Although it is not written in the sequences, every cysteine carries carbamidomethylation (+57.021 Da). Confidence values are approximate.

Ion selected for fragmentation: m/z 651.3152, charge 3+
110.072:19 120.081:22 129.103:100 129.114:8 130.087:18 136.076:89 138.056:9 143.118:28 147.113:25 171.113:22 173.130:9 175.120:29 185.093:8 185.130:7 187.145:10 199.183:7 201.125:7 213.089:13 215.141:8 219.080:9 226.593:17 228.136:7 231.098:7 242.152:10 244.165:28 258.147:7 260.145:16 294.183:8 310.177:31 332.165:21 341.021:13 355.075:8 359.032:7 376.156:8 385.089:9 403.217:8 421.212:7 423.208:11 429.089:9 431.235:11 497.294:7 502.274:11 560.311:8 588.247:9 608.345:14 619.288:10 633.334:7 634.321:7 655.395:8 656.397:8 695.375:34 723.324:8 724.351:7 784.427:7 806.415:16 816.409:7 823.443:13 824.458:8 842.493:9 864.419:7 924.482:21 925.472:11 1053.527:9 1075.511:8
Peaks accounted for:
ion	m/z
y1 +K	147.113
y2 +Y	310.177
y5 +GLQ	608.345
y6 +S	695.375
y8 +TQ	924.482
y9 +E	1053.527
b2 +MK	260.145
b3 +Y	423.208
y1-H2O	129.103
y1-NH3	130.087
y3-NH3	421.212
y7-NH3	806.415
y7-H2O(2+)	403.217
int. SGL	258.147
immonium Y	136.076
Possible sequences:
1. MKYPDYTETQSGLQYK (confidence 99%)
Calculated mass: 1950.9033 Da | Mass error: +10.5 ppm | Matched intensity: 43% | Bonds covered: 8 of 15 | Observed mass: 1950.924 Da

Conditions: Origin (species): Arabidopsis thaliana. The sample: strain: Col-0; genotype: wild type; treatment: 15N metabolic labelling. Protease: trypsin. Run on Orbitrap Exploris 240, fragmented with HCD.